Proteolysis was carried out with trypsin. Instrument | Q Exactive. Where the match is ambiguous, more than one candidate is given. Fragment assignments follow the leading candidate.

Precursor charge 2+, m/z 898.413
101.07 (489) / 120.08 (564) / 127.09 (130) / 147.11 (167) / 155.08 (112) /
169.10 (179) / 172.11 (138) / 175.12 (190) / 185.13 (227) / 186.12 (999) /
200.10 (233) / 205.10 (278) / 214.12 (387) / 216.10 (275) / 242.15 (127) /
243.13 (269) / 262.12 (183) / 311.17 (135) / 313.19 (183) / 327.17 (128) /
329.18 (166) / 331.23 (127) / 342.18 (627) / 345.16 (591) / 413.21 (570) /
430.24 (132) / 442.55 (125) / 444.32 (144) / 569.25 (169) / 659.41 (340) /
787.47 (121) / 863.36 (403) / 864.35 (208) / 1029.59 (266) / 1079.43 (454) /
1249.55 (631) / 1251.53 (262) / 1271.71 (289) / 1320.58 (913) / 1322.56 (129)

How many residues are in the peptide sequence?
Its length is 16 residues.

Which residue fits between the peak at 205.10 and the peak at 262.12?
gap=57.02; residue=glycine (G); residue mass=57.02

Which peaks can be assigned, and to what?
ion	m/z
y1	175.12
y4	569.25
y6	863.36
y8	1079.43
y11	1320.58
b2	205.10
b3	262.12
b4-H2O	345.16
int(GGT)	216.10
int(IAG)	242.15
int(GGTI)	329.18
imm F	120.08

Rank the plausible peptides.
FGGTIAGLTDMYSC(+57.02)FR (0.99)
Probably co-isolated: NVQALEIELQSQLALK (2+, m/z 899.01): y1 147.11, b2 214.12, y3 331.23, b3 342.18, b4 413.21, y4 444.32, y6 659.41, y7 787.47